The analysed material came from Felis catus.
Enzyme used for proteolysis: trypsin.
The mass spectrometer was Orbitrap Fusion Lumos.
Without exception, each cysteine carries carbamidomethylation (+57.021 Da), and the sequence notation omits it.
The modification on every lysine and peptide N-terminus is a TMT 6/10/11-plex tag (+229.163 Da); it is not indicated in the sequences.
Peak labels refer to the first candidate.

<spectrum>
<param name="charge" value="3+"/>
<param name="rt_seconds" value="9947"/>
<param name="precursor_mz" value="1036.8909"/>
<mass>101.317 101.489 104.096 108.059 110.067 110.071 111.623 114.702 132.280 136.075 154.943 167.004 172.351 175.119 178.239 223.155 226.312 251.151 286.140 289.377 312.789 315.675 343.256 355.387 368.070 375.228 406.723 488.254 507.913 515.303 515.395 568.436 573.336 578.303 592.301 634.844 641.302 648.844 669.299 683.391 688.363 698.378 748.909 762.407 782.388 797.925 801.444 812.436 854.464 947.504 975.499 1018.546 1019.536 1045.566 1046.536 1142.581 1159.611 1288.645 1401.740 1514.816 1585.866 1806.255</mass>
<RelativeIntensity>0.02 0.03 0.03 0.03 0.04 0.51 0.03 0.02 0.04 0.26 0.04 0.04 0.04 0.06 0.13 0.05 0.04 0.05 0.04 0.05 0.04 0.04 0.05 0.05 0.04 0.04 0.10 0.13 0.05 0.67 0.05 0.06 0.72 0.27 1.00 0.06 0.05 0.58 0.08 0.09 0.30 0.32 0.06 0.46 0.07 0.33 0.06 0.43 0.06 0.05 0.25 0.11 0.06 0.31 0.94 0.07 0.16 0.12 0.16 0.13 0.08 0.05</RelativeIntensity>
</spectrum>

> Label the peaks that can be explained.
imm H = 110.071, imm Y = 136.075, y_1 = 175.119, internal-HL-CO = 223.155, internal-HL = 251.151, internal-IN[+0.9840]G = 286.140, b_1 = 343.256, b_3 = 515.303, y_5 = 573.336, b_9++ = 592.301, b_10++ = 648.844, internal-PAEYAH = 669.299, b_5 = 683.391, y_6 = 688.363, b_11++ = 698.378, y_13-H2O++ = 748.909, b_12++ = 762.407, b_13++ = 797.925, y_7 = 801.444, b_6 = 812.436, b_14++ = 854.464, a_7 = 947.504, b_7 = 975.499, a_8 = 1018.546, y_9 = 1045.566, b_8 = 1046.536, y_10-NH3 = 1142.581, y_10 = 1159.611, y_11 = 1288.645, y_12 = 1401.740, y_13 = 1514.816, y_14 = 1585.866

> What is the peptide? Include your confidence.
LGDPAEYAHLVQAIIENPFIN[+0.9840]GEVIR
Conf.: 99%

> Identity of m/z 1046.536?
mz=1046.536; ion=b_8; description=the first 8 residues (LGDPAEYA), charge 1+